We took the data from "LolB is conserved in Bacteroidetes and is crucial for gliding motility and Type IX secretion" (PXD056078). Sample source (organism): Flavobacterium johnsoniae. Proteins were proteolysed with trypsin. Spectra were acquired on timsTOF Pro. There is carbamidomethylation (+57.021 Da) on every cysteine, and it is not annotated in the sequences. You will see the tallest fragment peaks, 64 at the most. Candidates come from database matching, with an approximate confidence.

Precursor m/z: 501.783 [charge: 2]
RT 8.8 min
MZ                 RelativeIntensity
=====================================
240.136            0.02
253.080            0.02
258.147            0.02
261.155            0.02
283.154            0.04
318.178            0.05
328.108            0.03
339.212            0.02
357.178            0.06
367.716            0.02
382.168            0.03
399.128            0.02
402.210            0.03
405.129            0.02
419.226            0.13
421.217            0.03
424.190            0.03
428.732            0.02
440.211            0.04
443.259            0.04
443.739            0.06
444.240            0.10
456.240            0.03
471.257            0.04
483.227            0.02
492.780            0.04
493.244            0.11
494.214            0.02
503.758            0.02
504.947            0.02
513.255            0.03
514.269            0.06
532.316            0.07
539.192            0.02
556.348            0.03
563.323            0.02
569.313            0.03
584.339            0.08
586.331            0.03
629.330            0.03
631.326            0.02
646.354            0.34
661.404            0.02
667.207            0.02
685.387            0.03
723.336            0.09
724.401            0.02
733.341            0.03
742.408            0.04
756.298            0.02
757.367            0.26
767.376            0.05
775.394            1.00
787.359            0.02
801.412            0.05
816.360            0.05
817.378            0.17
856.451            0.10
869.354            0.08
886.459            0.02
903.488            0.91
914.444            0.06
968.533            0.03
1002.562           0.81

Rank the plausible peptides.
VKENLTGNK
Match confidence: 99%
Competing matches: none found

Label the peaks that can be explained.
y2 at 261.155; y3 at 318.178; y4 at 419.226; y5 at 532.316; y6 at 646.354; y7 at 775.394; y8 at 903.488; b4 at 471.257; b5 at 584.339; b6 at 685.387; b7 at 742.408; b8 at 856.451; b8 2+ at 428.732; y5-NH3 2+ at 258.147; y6-NH3 at 629.330; y8-NH3 at 886.459; y8-NH3 2+ at 443.739; b7-H2O at 724.401; a4 at 443.259; a5 at 556.348; precursor-H2O 2+ at 492.780; precursor at 1002.562; internal ENL at 357.178

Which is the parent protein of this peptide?
CarboxypepD_reg-like domain-containing protein (SAMN05444388_101465, A0A1M5GLI3), residues 215 to 223; the same sequence is also encoded elsewhere (other genes: 1).

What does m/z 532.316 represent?
The peak at m/z 532.316 comes from y5, that is, the last 5 residues (LTGNK), charge 1+.

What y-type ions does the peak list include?
y2, y3, y4, y5, y6, y7 and y8.

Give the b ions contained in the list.
b4, b5, b6, b7 and b8.